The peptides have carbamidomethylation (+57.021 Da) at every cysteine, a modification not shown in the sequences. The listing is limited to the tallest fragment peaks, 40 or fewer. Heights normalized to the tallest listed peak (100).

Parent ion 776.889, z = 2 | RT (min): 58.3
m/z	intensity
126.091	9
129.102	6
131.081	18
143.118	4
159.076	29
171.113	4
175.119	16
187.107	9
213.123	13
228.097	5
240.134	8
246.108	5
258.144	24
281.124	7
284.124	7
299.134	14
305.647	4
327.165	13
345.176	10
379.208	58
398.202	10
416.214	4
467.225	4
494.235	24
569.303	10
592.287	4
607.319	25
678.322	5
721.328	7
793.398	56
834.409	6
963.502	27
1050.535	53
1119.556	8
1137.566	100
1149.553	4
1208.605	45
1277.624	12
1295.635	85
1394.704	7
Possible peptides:
1. SAVSASSK[+42.0106]WLDGFR | confident, 99%
Modified residues: acetylation on K8
Chemical formula: C69H105N19O22
Calculated monoisotopic mass: 1551.7682 Da
Matched intensity: 88%
Bond coverage: 11 of 13
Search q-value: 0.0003
Fragment matches: 126.091 is immonium K(ac)-NH3, 131.081 is a2, 143.118 is immonium K(ac), 159.076 is b2, 171.113 is AV internal, 175.119 is y1, 187.107 is VS internal, 228.097 is SAS-H2O internal, 240.134 is b3-H2O, 246.108 is SAS internal, 258.144 is b3, 327.165 is b4-H2O, 345.176 is b4, 379.208 is y3, 398.202 is b5-H2O, 416.214 is b5, 494.235 is y4, 607.319 is y5, 793.398 is y6, 963.502 is y7, 1050.535 is y8, 1119.556 is y9-H2O, 1137.566 is y9, 1208.605 is y10, 1277.624 is y11-H2O, 1295.635 is y11, 1394.704 is y12

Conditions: This sample is of Mus musculus origin. Recorded for this sample: genotype: PABPN1 knockdown (shRNA); extract: acetyl-lysine peptide enrichment. Proteins were digested with trypsin. Instrument of acquisition: Q Exactive.